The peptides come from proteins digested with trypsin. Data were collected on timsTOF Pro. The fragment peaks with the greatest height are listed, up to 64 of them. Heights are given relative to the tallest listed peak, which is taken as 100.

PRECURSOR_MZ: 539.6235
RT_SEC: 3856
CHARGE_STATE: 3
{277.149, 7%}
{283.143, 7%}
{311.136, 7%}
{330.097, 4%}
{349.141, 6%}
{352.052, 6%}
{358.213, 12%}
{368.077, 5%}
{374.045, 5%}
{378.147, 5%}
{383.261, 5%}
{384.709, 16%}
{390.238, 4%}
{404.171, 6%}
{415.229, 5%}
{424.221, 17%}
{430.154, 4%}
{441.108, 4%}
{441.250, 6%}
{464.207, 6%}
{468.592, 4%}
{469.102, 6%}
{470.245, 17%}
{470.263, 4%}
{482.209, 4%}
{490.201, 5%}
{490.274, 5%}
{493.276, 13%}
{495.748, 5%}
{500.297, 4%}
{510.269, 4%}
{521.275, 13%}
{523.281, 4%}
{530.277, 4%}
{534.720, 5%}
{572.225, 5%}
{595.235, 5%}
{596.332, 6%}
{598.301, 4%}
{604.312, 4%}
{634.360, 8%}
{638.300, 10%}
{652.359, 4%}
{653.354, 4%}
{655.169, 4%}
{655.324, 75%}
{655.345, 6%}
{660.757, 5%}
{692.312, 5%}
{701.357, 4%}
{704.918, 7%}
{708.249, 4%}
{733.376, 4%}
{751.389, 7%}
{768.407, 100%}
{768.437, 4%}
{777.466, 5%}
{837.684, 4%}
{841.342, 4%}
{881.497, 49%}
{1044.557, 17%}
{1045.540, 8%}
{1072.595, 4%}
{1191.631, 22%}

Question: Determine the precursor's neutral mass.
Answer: Using (m/z − 1.00728) × 3, the mass is 1615.849 Da.

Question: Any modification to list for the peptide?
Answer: No, none.

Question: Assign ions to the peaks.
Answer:
internal-FY-CO 283.14
internal-FY 311.14
internal-PLF 358.21
y7++ 384.71
internal-YII 390.24
internal-LFY 424.22
y8++ 441.25
y4 470.25
internal-PLFY 521.28
y5 598.30
internal-PLFYI 634.36
y6-NH3 638.30
y6 655.32
y7-NH3 751.39
y7 768.41
y8 881.50
y9 1044.56
y10 1191.63

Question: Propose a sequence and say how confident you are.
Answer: NTPLFYIIGQHSAR, probability 99%

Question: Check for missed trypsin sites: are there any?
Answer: No site was missed.

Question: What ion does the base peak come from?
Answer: m/z 768.407 is identified as y7, representing the last 7 residues (IGQHSAR), charge 1+.

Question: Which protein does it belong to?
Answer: Vitellogenin-like (LOC113039918, A0A6P6J2V1, Carassius auratus), residues 994 to 1007 (other genes whose proteins hold it: 2).